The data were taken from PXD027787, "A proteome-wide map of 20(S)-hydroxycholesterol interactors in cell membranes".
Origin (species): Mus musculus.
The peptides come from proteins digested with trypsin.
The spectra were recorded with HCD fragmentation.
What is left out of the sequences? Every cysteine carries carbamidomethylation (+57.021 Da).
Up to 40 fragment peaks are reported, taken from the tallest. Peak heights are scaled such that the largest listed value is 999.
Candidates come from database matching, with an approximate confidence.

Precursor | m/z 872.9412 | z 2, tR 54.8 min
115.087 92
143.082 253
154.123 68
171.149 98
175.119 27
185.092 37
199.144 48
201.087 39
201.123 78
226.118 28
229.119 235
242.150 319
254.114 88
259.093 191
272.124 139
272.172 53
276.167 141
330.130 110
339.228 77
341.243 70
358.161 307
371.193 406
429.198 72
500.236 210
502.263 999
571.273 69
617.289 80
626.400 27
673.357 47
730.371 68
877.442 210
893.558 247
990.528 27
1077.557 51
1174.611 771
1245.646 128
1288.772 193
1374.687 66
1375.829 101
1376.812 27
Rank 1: [Carbamyl]-VVEEAPSIFLDPETR
Confidence: 0.90
Precursor mass error: -0.0 ppm | Share of listed intensity explained: 80% | Bond coverage: 13 of 14 | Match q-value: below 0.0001 | Organism: Mus musculus | Observed mass: 1743.868 Da
Fragment matches: y4 at 502.263; y10 at 1174.611; b3 at 371.193; b2 at 242.150; internal-VEE at 358.161; b1 at 143.082; internal-VE at 229.119; b4 at 500.236; y7 at 877.442; internal-EE at 259.093; y2 at 276.167; y11 at 1245.646; internal-EEA at 330.130; a1 at 115.087; y5 at 617.289; internal-SI at 201.123; internal-VEEA at 429.198; b5 at 571.273; y6 at 730.371; y12 at 1374.687; y9 at 1077.557; internal-PSIFLD at 673.357; internal-EA at 201.087; internal-PS at 185.092; y8 at 990.528; y1 at 175.119